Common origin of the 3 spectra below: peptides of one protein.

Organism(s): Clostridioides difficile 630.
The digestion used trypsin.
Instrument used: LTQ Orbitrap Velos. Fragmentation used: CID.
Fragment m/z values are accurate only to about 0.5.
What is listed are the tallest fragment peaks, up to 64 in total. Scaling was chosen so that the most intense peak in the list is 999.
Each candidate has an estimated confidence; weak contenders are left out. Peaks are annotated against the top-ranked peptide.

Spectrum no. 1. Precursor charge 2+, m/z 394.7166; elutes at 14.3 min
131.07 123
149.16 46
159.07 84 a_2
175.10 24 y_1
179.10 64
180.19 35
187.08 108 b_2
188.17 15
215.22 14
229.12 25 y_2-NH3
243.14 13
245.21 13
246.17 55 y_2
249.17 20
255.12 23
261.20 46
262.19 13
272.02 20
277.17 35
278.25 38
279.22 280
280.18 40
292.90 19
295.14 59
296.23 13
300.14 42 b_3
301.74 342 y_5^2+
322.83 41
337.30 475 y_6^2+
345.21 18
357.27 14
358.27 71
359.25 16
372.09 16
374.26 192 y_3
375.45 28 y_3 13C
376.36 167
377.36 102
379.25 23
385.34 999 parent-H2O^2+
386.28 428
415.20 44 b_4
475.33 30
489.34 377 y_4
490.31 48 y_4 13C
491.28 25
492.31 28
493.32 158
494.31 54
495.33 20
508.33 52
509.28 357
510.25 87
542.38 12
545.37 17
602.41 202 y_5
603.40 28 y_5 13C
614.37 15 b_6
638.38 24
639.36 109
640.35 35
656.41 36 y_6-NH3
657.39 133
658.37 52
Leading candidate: DALDKAR, confident, 99%

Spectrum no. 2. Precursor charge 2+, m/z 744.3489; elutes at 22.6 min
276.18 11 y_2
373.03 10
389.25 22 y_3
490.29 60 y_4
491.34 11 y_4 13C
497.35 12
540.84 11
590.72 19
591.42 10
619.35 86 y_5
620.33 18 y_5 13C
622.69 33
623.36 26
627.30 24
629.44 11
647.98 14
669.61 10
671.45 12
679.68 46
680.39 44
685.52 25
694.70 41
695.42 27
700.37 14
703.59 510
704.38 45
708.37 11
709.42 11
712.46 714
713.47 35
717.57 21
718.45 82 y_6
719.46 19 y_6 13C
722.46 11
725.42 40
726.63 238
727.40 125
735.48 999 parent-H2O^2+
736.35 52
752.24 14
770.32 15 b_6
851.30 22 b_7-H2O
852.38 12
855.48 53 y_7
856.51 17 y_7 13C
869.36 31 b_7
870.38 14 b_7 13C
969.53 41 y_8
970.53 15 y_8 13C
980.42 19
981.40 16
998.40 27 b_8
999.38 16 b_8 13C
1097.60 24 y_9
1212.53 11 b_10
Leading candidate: ENM(ox)QNHVETLTR, confident, 99%

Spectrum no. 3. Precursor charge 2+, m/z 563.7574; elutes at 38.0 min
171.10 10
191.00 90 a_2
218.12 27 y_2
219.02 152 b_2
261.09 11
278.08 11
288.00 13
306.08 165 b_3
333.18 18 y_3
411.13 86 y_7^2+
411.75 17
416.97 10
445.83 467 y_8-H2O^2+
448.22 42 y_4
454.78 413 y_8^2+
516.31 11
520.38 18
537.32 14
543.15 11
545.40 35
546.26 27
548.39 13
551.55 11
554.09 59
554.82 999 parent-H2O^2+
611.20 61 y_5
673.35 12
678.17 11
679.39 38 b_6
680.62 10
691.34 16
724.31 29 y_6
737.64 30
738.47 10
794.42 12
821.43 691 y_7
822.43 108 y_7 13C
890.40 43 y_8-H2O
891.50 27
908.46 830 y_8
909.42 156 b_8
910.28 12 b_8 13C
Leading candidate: SMSPLYDDAK, confident, 99%

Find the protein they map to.
Cysteine desulfurase IscS (iscS2, Q18BE4).

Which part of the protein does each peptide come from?
DALDKAR (47-53), ENMQNHVETLTR (258-269), SMSPLYDDAK (382-391).

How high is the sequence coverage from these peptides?
29 of 397 residues (7%).